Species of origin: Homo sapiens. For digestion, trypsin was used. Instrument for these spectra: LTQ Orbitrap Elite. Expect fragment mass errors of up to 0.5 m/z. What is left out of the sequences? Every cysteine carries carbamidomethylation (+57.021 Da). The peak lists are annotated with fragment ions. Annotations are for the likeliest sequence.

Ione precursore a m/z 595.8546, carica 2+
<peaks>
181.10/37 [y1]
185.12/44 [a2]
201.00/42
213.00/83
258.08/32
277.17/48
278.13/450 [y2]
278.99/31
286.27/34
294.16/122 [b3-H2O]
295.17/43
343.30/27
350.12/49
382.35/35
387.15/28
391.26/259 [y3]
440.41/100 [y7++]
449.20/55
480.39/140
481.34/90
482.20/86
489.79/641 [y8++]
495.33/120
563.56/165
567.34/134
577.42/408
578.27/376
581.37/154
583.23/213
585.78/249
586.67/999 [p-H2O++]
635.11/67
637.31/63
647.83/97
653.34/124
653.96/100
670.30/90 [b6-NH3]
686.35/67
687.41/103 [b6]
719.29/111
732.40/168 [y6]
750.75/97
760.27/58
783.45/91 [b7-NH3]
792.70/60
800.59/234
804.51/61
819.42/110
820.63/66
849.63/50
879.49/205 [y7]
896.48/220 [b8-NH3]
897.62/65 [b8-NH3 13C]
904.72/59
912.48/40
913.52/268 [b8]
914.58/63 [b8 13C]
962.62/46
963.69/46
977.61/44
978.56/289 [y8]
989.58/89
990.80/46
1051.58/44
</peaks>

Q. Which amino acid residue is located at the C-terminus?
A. Arginine [R].

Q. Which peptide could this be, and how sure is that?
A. IVVM[Oxidation]NNLLPR[Label:13C(6)]
Match confidence: firm, 99%

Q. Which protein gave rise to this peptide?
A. Phosphatidylinositol 4-phosphate 5-kinase type-1 alpha (PIP5K1A, Q99755), residues 241 to 250 (other genes whose proteins hold it: 1).

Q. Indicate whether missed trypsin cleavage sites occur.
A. No missed cleavages.

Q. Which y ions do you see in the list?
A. y1, y2, y3, y6, y7 and y8.